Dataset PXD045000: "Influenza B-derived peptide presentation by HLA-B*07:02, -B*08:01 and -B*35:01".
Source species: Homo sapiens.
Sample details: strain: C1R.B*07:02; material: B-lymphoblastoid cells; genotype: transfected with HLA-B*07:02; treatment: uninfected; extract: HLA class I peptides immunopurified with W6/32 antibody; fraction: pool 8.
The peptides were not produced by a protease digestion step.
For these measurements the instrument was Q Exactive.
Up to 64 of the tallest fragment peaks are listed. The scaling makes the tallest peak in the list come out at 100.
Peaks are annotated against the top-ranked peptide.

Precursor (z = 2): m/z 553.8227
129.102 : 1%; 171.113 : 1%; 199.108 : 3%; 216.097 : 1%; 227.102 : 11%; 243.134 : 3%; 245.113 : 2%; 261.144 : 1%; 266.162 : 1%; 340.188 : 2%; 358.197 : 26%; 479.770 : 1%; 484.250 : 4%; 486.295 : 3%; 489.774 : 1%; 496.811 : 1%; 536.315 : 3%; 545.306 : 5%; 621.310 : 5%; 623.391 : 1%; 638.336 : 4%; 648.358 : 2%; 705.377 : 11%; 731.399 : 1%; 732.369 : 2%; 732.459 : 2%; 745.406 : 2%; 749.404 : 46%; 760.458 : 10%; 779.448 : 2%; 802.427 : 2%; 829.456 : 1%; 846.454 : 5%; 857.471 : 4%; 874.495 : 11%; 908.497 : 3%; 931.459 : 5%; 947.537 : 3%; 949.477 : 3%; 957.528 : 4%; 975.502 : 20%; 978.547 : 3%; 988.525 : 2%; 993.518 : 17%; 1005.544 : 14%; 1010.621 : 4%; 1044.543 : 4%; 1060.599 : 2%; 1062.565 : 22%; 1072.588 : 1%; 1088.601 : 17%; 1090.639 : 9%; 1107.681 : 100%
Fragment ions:
ion	m/z
b7	874.495
b6	760.458
parent-NH3²⁺	545.306
y4	484.250
b7-NH3	857.471
b8-H2O	957.528
y8	978.547
a6	732.459
b5	623.391
b8-NH3²⁺	479.770
y8²⁺	489.774
Suggested sequence: KPRQLHNTL
Confidence: 90%
Monoisotopic mass: 1105.6356 Da
Mass error: -4.3 ppm
Bonds covered: 4 of 8
Protein: DNA-directed RNA polymerase II subunit RPB2 (POLR2B, P30876)
Position in protein: 497-505
Measured neutral mass: 1105.631 Da
Residues the ladder does not order: P2-L5, T8-L9
Apparently also in the isolation window: TPERHKPEL/2 at m/z 553.80, with b2 199.108, y2 261.144, y3 358.197, b5 621.310, b6 749.404, y6 779.448, b7 846.454, y7 908.497, b8 975.502, y8 1005.544